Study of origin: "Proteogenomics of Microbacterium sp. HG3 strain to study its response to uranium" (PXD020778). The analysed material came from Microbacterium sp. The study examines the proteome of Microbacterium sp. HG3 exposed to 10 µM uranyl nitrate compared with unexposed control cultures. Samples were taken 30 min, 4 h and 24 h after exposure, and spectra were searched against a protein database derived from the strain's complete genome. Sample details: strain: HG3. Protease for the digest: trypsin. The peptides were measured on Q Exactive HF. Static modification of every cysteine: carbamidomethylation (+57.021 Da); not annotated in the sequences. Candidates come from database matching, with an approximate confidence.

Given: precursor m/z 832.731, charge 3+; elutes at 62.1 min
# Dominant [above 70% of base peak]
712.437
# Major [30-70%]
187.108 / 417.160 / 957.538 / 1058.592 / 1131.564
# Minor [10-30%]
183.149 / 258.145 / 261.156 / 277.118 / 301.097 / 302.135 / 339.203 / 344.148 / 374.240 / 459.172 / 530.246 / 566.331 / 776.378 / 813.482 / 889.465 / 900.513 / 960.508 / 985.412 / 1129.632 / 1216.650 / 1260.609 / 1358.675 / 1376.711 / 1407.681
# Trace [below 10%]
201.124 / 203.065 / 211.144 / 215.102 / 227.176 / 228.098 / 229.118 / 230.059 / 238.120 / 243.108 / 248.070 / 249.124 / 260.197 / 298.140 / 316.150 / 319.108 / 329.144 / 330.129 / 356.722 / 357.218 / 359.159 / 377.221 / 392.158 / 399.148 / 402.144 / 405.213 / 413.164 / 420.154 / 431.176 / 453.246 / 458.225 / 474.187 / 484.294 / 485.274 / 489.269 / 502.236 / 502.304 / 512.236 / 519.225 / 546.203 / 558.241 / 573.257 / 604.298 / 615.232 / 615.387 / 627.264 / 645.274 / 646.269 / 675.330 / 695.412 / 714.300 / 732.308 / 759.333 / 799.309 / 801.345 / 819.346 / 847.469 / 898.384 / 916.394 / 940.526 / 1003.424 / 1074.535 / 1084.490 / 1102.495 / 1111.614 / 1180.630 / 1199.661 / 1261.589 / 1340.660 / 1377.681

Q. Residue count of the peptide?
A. The peptide has 24 residues.

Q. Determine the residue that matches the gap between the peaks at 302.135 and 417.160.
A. Subtraction gives 115.025, which matches the residue mass of aspartate (D) (115.027).

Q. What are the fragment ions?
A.
712.437: y(6)
957.538: y(9)
187.108: b(2)
1058.592: y(10)
417.160: b(4)
900.513: y(8)
374.240: y(3)
302.135: b(3)
813.482: y(7)
301.097: internal-CSA-H2O
344.148: internal-DDL
1376.711: y(13)
339.203: internal-PIQ
183.149: internal-PI-CO
566.331: internal-PIQNI
1216.650: y(12)
1358.675: y(13)-H2O
459.172: internal-DDLD
530.246: b(5)
1129.632: y(11)
512.236: b(5)-H2O
502.304: y(4)
319.108: internal-CSA
485.274: y(4)-NH3
645.274: b(6)
1003.424: b(10)-H2O
201.124: internal-TV
453.246: internal-PIQN
615.387: y(5)
1111.614: y(11)-H2O
248.070: internal-CS
230.059: internal-CS-H2O
399.148: b(4)-H2O
316.150: internal-LDS
1102.495: b(11)-H2O
420.154: internal-CSAT
260.197: y(2)
243.108: internal-QN
203.065: internal-DS
330.129: internal-VDD
229.118: internal-DL
819.346: b(8)
356.722: y(6)^2
627.264: b(6)-H2O
732.308: b(7)
695.412: y(6)-NH3
431.176: internal-DLDS
215.102: internal-VD
940.526: y(9)-NH3
298.140: internal-LDS-H2O
357.218: y(3)-NH3
714.300: b(7)-H2O
211.144: internal-PI

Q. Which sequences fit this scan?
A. SVDDLDSSTTVCSATGSTPIQNIK
Confidence: 0.99
Likely interfering peptide: SGIFEGNALTADEVNK (2+, m/z 832.91): b(3) 258.145, y(2) 261.156, b(4) 405.213, y(4) 489.269, y(5) 604.298, y(6) 675.330, y(7) 776.378, y(8) 889.465, y(9) 960.508, y(11) 1131.564, y(12) 1260.609, y(13) 1407.681